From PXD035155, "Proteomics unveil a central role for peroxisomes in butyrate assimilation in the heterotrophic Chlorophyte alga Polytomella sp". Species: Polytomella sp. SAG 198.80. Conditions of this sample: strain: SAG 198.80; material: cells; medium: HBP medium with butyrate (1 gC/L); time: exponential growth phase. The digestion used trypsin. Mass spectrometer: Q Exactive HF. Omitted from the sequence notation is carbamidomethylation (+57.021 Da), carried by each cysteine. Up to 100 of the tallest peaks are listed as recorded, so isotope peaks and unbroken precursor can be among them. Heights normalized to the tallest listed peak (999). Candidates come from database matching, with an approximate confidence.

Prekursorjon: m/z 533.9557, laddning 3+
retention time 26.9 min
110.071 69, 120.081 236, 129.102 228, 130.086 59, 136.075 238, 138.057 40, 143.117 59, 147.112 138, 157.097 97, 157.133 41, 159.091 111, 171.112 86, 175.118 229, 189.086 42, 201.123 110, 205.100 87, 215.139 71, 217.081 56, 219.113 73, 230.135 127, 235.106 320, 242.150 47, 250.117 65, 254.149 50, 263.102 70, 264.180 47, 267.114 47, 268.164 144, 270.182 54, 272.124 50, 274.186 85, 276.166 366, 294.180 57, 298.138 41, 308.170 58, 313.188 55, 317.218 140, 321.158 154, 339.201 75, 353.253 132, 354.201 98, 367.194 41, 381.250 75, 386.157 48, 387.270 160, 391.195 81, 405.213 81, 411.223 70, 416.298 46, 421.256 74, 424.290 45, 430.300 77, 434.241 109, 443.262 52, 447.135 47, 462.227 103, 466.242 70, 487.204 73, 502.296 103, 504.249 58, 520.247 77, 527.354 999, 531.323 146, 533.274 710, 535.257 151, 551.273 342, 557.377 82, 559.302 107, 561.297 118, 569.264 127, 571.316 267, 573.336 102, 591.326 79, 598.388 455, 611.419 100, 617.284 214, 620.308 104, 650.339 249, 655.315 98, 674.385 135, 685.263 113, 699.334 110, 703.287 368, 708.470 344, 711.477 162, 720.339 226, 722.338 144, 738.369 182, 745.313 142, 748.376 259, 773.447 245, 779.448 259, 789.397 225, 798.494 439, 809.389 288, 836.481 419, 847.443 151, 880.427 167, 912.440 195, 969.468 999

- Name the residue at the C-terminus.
  Lysine, symbol K.

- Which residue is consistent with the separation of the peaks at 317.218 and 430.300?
  gap=113.082; residue=leucine or isoleucine (L/I); residue mass=113.084

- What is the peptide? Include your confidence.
  TDDDKQVSLAPLGIK
Match confidence: 99%

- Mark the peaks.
  129.102 = y1-H2O; 130.086 = y1-NH3; 147.112 = y1; 189.086 = a2; 217.081 = b2; 264.180 = y5^2; 268.164 = PLG internal; 317.218 = y3; 339.201 = APLG internal; 381.250 = PLGI internal; 430.300 = y4; 443.262 = KQVS internal; 447.135 = b4; 527.354 = y5; 598.388 = y6; 703.287 = b6; 711.477 = y7

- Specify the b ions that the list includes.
  b2, b4 and b6.

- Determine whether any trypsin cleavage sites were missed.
  1 skipped, after K5.